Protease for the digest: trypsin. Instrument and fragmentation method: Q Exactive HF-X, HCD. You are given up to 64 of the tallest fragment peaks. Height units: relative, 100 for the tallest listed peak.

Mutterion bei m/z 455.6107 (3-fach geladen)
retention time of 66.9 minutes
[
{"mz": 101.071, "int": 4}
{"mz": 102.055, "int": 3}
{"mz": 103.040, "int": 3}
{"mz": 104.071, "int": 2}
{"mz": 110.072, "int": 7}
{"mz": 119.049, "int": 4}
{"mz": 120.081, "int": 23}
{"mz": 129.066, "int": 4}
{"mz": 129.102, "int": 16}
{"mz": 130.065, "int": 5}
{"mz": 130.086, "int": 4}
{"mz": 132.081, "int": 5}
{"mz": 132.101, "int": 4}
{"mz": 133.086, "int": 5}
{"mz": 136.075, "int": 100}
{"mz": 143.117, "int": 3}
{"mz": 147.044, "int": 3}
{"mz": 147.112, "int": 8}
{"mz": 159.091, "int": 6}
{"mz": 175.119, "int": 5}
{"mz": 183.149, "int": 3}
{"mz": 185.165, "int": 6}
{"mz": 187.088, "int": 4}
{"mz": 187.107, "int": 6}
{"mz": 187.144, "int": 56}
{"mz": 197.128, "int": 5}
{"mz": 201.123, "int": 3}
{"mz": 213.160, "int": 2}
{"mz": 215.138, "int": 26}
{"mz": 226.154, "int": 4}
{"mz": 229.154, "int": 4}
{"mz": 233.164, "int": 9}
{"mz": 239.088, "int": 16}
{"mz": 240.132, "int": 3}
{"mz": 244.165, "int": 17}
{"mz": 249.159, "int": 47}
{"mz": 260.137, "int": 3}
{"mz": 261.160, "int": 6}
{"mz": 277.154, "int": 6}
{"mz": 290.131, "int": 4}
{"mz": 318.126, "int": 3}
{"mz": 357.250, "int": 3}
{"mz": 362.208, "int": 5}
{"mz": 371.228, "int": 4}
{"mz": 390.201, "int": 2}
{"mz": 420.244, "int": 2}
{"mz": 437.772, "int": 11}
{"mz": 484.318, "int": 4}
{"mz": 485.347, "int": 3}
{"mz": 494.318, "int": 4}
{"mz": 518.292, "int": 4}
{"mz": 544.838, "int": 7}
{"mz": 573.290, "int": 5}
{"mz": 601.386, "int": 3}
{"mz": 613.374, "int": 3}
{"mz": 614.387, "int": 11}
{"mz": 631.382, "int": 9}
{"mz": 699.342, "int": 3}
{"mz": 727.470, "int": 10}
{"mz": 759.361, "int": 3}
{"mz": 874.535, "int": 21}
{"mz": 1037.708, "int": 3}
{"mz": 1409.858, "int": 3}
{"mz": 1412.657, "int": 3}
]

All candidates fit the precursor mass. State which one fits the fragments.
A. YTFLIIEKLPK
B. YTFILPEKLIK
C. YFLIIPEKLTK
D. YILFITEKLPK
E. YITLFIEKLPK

E

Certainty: 99%
Labelled peaks:
mz,ion
147.112,y(1)
244.165,y(2)
357.250,y(3)
485.347,y(4)
614.387,y(5)
727.470,y(6)
874.535,y(7)
437.772,y(7)^2+
494.318,y(8)^2+
544.838,y(9)^2+
601.386,y(10)^2+
277.154,b(2)
129.102,y(1)-H2O
130.086,y(1)-NH3
226.154,y(2)-H2O
249.159,a(2)
187.144,int(IT-CO)
197.128,int(IT-H2O)
215.138,int(IT)
233.164,int(LF-CO)
261.160,int(LF)
362.208,int(TLF)
371.228,int(IEK)
390.201,int(FIE)
102.055,immonium E
120.081,immonium F
136.075,immonium Y